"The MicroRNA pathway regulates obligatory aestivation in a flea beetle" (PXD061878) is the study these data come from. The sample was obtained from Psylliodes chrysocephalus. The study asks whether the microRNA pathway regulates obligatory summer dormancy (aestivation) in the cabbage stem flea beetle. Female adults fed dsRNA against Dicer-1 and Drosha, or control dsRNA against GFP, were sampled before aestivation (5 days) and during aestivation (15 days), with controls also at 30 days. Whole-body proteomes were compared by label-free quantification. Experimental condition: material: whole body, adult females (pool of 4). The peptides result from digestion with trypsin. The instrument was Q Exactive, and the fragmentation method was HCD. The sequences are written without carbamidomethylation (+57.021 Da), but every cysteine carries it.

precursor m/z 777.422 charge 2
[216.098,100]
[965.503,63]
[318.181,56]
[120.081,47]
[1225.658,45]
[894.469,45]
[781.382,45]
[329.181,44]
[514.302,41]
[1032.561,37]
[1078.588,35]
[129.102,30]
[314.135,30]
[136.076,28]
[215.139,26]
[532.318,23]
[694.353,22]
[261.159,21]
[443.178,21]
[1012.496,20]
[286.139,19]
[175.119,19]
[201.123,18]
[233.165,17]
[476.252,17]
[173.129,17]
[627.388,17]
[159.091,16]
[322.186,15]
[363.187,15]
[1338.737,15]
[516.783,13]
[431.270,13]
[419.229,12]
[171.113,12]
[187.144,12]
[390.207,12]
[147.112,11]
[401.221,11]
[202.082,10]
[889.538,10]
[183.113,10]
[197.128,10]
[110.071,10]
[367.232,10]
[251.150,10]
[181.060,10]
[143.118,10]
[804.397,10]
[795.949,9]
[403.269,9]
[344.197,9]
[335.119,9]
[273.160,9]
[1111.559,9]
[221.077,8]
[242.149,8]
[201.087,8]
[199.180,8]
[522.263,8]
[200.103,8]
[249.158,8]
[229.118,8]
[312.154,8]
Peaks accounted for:
- 120.081: imm. F
- 173.129: int. LS-28
- 175.119: y_1
- 183.113: int. LS-18
- 201.087: int. AE
- 201.123: int. LS
- 216.098: b_2
- 233.165: int. IF-28
- 242.149: int. QI
- 261.159: int. IF
- 312.154: b_3-17
- 322.186: y_2
- 329.181: b_3
- 476.252: b_4
- 522.263: y_4
- 694.353: y_6
- 781.382: y_7
- 894.469: y_8
- 965.503: y_9
- 1032.561: b_10
- 1078.588: y_10
- 1225.658: y_11
- 1338.737: y_12
Sequences that fit: {"SQIFLALSTAAEFR": 0.99}
Modifications: none | Formula: C71H112N18O21 | Theoretical neutral mass: 1552.8249 Da | Intensity explained: 52% | Bonds covered: 10 of 13 | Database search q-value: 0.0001 | Protein's organism: Psylliodes chrysocephalus | Observed mass: 1552.829 Da | Order taken from the database: S1-Q2, T9-A10, A11-E12